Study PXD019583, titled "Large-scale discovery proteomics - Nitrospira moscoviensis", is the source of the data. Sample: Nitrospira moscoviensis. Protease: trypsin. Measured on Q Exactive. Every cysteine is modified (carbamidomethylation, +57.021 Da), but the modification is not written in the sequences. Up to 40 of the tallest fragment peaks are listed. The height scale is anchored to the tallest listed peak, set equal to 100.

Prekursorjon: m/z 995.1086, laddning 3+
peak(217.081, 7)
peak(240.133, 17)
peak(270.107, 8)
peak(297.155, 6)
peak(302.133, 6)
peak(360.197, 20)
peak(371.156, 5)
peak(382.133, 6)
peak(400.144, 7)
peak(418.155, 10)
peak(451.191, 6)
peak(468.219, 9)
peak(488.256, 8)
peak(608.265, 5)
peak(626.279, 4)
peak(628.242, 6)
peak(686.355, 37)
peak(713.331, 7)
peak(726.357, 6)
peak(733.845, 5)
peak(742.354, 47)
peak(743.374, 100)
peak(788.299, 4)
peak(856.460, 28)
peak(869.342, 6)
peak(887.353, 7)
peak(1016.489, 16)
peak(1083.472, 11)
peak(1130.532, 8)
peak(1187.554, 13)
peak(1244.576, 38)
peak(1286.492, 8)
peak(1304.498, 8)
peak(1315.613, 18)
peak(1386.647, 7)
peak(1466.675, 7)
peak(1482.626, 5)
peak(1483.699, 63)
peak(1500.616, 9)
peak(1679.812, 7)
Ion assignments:
360.197 y4
488.256 y5 +Q
686.355 y7 +PT
743.374 y8 +G
856.460 y9 +L
1016.489 y10 +C
1130.532 y11 +N
1187.554 y12 +G
1244.576 y13 +G
1315.613 y14 +A
1386.647 y15 +A
1483.699 y16 +P
742.354 y16^2
1679.812 y18 +PV
217.081 b2 +SE
418.155 b5 +GGS
788.299 b9
1304.498 b14
1500.616 b16 +PV
1466.675 y16-17
733.845 y16-17^2
400.144 b5-18
1286.492 b14-18
240.133 PAA internal
270.107 PGD internal
297.155 PAAG internal
371.156 PGDT internal
468.219 PAAGGN internal
Peptide call: SEGGSPGDTGPTCTPVPAAGGNCLGPTQGGAR (99%)
Explained intensity: 87% | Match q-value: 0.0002 | From protein: Uncharacterized protein (NITMOv2_1266, A0A0K2G9Z6) | Location: 206-237 | Protein's organism: Nitrospira moscoviensis | Observed mass: 2982.304 Da | Residues the ladder does not order: S1-E2, G3-S5, P6-T9, G10-T14, P15-V16, P26-T27, G29-R32